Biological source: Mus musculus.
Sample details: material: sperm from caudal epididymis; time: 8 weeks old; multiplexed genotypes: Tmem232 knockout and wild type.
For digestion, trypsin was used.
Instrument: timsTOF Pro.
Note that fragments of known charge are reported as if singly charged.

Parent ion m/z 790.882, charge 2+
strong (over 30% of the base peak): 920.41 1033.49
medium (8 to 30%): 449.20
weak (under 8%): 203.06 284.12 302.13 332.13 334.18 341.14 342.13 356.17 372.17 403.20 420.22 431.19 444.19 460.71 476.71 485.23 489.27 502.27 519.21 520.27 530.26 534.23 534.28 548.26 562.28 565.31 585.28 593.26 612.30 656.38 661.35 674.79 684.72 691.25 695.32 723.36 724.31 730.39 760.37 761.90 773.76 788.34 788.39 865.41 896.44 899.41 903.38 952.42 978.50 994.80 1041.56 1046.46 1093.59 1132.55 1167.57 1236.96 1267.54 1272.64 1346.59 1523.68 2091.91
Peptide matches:
1. VDSFVIPEDFQER (90%)
Modifications: none; Molecular formula: C71H105N17O24; Share of listed intensity explained: 59%; Organism: Mus musculus; Observed mass: 1579.749 Da
Identified fragments:
y7 920.41
y7(2+) 460.71
y8 1033.49
y9 1132.55
b3 302.13
b4 449.20
b5 548.26
b6 661.35
y7-17 903.38
b3-18 284.12
b4-18 431.19
b5-18 530.26
a5 520.27
int SFV 334.18
int PED 342.13